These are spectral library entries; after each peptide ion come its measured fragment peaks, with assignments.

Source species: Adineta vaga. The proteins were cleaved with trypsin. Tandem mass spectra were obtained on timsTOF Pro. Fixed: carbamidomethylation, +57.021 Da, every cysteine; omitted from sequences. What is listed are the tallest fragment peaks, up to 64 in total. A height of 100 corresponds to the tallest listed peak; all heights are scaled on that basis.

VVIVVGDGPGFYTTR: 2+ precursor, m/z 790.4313
213.161	2	int VI
267.208	2	?
267.215	2	?
298.214	2	?
312.229	38	b3
329.151	1	?
355.237	2	?
369.249	2	int IVVG
371.192	2	int VVGD
377.213	4	y3
383.303	8	a4
397.282	4	?
411.298	41	b4
468.319	4	?
482.372	3	a5
484.276	2	?
510.367	13	b5
540.281	17	y4
567.389	6	b6
576.277	2	y11-H2O++
585.284	12	y11++
626.310	2	y12-NH3++
640.368	2	?
668.398	1	?
682.348	2	y13-H2O++
682.414	5	b7
687.351	2	y5
711.437	2	a8
735.351	5	?
739.435	3	b8
739.889	1	?
744.370	6	y6
841.420	24	y7
890.441	1	?
891.441	4	?
898.442	47	y8
898.450	1	?
915.502	2	?
991.474	2	?
995.448	2	?
1004.521	2	?
1013.468	21	y9
1030.519	2	?
1052.473	4	y10-H2O
1070.491	100	y10
1105.570	3	?
1151.545	3	y11-H2O
1152.550	4	?
1169.559	54	y11
1200.626	2	?
1249.614	2	?
1268.630	32	y12
1363.707	2	y13-H2O
1364.658	5	?
1377.667	9	?
1381.713	19	y13
1480.785	3	y14
1561.840	4	?
1578.684	2	?
1578.771	4	?
1578.820	4	?
2696.236	2	?
4113.964	1	?
5000.000	16	?
Chance of being right: 99%

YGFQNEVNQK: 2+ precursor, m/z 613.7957
257.162	10	y2-H2O
343.161	9	int NEV
355.161	9	?
368.161	15	b3
372.151	5	int QNE
372.189	8	y3-NH3
385.188	12	?
389.216	29	y3
421.720	5	?
429.147	5	?
439.193	4	?
454.193	5	?
468.229	7	a4
488.284	51	y4
489.277	4	?
496.221	15	b4
498.224	5	?
501.161	5	?
503.756	15	y8++
527.246	6	?
558.214	7	?
559.213	7	?
565.253	20	?
568.239	6	?
574.262	7	?
585.262	6	?
588.256	5	?
593.234	10	b5-NH3
599.316	9	y5-H2O
604.788	11	precursor-H2O++
617.326	36	y5
625.267	5	?
630.287	4	?
675.309	6	?
696.295	5	?
700.351	12	?
714.341	16	y6-NH3
722.281	14	b6-NH3
724.311	5	?
731.370	100	y6
739.305	5	b6
772.334	10	?
792.374	4	?
808.342	5	?
808.366	5	?
819.411	5	?
824.397	7	?
825.370	10	?
841.399	64	?
859.427	60	y7
861.392	9	?
870.397	10	?
941.430	7	?
950.485	6	?
972.439	9	?
1006.497	27	y8
1028.466	8	?
1045.488	11	?
1048.511	7	?
1063.515	64	y9
1164.499	5	?
1208.562	22	?
1227.573	43	?
5000.000	13	?
Chance of being right: 99%